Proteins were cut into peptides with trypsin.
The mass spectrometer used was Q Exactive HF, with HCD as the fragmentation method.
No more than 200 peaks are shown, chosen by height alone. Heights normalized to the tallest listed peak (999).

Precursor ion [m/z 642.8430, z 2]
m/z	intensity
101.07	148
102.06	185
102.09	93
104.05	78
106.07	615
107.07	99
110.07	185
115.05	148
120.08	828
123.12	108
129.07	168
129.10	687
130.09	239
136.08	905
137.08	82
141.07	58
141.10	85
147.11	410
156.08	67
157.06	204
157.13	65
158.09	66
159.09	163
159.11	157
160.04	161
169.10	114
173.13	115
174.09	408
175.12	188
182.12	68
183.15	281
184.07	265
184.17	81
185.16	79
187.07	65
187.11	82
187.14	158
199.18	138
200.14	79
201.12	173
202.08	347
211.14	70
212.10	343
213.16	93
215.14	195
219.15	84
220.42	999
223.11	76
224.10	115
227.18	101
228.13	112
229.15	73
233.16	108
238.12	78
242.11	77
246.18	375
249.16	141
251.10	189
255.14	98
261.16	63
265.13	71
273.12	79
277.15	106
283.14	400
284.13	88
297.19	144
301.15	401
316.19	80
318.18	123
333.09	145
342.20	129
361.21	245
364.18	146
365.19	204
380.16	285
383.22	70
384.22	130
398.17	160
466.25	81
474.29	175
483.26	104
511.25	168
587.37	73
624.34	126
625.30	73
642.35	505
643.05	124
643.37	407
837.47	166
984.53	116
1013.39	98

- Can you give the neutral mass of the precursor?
  That works out to 1283.671 Da: (m/z − 1.00728) × 2.

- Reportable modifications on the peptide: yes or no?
  No.

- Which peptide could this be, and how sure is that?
  NSVFSYIIDVK (prob. 0.99)

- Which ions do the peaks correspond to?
  * 147.11 = y1
* 246.18 = y2
* 361.21 = y3
* 474.29 = y4
* 587.37 = y5
* 837.47 = y7
* 984.53 = y8
* 202.08 = b2
* 301.15 = b3
* 129.10 = y1-18
* 130.09 = y1-17
* 229.15 = y2-17
* 184.07 = b2-18
* 283.14 = b3-18
* 284.13 = b3-17
* 174.09 = a2
* 342.20 = int IID
* 364.18 = int SYI
* 380.16 = int FSY-18
* 398.17 = int FSY
* 511.25 = int FSYI
* 120.08 = immonium F
* 136.08 = immonium Y
* 137.08 = immonium Y isotope

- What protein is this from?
  3'-5' exonuclease domain-containing protein (PF3D7_0727900, Q8IBH8), residues 1573 to 1583.

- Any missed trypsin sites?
  None were missed.